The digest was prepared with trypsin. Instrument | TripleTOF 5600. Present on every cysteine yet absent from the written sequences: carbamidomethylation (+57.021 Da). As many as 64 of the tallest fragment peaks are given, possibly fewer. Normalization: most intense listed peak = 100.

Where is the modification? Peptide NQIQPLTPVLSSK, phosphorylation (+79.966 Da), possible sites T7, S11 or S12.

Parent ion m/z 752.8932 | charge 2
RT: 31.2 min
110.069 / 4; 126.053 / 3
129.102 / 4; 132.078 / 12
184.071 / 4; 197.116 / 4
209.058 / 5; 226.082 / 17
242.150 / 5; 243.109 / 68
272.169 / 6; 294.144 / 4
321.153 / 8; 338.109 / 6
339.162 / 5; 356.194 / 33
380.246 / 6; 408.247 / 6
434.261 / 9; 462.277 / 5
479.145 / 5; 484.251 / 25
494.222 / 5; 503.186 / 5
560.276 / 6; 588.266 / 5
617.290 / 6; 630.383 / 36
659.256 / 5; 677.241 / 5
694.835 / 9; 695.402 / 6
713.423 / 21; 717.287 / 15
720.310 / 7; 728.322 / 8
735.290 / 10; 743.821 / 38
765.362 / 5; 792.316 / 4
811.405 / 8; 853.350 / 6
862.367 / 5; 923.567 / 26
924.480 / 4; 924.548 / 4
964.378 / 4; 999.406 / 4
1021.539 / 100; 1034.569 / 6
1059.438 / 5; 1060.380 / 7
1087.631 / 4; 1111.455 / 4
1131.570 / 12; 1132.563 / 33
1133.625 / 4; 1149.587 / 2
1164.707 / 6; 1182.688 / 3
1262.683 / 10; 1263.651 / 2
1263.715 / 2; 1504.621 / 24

The answer is T7, corresponding to NQIQPLT[+79.9663]PVLSSK. When tested against y4 at 434.261 and y6 at 630.383, the placement at T7 holds and the placement at S11 does not. Judged by y4 at 434.261 and y6 at 630.383, the fit is to T7 and not to S12.

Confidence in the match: near certain
Ions assigned:
y4: 434.261
y6: 630.383
y7: 811.405
y8: 924.480
y9: 1021.539
y10: 1149.587
y11: 1262.683
b2: 243.109
b3: 356.194
b4: 484.251
y1-H2O: 129.102
y7-H3PO4: 713.423
y9-H3PO4: 923.567
y9-H3PO4++: 462.277
y10-H2O: 1131.570
y10-NH3: 1132.563
y11-H3PO4: 1164.707
b2-NH3: 226.082
b3-NH3: 339.162
internal-QI: 242.150